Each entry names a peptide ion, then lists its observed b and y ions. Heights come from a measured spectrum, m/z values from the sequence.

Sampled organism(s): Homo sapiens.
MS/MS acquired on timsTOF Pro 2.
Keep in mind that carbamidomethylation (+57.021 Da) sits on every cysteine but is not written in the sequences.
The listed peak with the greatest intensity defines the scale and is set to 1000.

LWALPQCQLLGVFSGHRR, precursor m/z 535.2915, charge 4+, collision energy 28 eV
371.208(1000) "b3"
458.249(317) "y8²⁺"
484.292(467) "b4"
514.791(359) "y9²⁺"
571.333(359) "y10²⁺"
581.345(132) "b5"
635.362(270) "y11²⁺"
715.378(275) "y12²⁺"
915.491(413) "y8"
997.492(66) "b8"

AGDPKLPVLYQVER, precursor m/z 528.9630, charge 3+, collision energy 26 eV
244.093(288) "b3"
340.192(688) "b7²⁺"
403.230(500) "y3"
446.269(375) "b9²⁺"
469.241(488) "b5"
531.289(737) "y4"
558.824(712) "y9²⁺"
582.325(600) "b6"
622.872(562) "y10²⁺"
641.364(488) "b12²⁺"
679.377(900) "b7"
694.352(1000) "y5"
778.446(425) "b8"
807.436(438) "y6"
891.530(562) "b9"
1003.557(425) "y8"
1054.593(413) "b10"

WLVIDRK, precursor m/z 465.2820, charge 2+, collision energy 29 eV
300.171(238) "b2"
303.214(140) "y2"
399.239(174) "b3"
418.241(244) "y3"
531.325(483) "y4"
630.393(1000) "y5"
743.477(395) "y6"

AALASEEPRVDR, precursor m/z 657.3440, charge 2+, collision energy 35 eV
256.166(527) "b3"
327.203(691) "b4"
414.235(491) "b5"
642.368(473) "y5"
900.453(854) "y7"
925.474(436) "b9"
987.485(382) "y8"
1024.542(1000) "b10"
1058.522(236) "y9"
1139.569(800) "b11"

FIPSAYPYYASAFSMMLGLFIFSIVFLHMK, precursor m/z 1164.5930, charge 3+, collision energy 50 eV
415.212(416) "y3"
516.282(99) "b5"
528.296(614) "y4"
679.345(218) "b6"
691.389(228) "y11²⁺"
887.517(406) "y7"
1121.618(1000) "y9"
1277.159(307) "y22²⁺"
1381.770(267) "y11"
1407.217(99) "y24²⁺"
1551.876(257) "y13"
1664.960(109) "y14"